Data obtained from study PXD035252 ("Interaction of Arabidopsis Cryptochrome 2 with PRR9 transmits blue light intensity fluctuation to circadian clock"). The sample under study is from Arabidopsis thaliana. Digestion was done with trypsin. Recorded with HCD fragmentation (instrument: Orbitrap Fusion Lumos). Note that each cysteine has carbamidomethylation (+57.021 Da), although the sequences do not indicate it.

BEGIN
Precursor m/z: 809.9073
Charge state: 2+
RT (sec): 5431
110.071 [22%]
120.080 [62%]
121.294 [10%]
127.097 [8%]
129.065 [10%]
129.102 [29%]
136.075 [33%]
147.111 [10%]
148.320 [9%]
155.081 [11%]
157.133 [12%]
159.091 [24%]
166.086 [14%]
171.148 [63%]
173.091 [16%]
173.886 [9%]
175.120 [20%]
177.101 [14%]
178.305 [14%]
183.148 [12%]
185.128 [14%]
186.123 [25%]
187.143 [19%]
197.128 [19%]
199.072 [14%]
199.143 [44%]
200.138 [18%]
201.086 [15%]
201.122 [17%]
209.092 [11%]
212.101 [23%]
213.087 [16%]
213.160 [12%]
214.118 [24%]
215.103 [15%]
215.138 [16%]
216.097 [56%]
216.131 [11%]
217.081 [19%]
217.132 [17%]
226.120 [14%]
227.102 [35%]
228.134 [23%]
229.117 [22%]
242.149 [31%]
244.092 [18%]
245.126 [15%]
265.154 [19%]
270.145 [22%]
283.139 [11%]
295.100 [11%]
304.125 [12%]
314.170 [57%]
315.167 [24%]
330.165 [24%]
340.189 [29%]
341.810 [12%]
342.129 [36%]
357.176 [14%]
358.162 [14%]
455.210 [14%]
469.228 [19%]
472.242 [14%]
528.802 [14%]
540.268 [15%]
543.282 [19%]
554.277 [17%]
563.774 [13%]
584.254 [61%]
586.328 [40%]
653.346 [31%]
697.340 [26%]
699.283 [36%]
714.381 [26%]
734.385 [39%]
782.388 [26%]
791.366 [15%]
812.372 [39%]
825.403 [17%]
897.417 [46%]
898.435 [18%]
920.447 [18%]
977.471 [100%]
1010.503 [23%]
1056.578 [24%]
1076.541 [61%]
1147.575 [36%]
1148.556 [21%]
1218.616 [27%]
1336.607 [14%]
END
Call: TDLAAAVGADLSVMER (99%)
PTMs: none; Elemental formula: C67H115N19O25S; Calculated mass: 1617.8032 Da; Precursor mass error: -2.0 ppm; Explained intensity: 18%; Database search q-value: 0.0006; Order not fixed by the main ion series: T1-D2, A9-D10, L11-E15
Fragment annotation: 175.12 y1 | 199.07 b2-H2O | 217.08 b2 | 330.17 b3 | 472.24 b5 | 543.28 b6 | 734.39 y6 | 920.45 y8 | 977.47 y9 | 1076.54 y10 | 1147.58 y11 | 1218.62 y12
Probable co-eluting peptide: VVDPELEDLQTNVF (2+), giving 166.09 y1 | 199.14 b2 | 265.15 y2 | 314.17 b3 | 540.27 b5 | 653.35 b6 | 782.39 b7 | 897.42 b8 | 1010.50 b9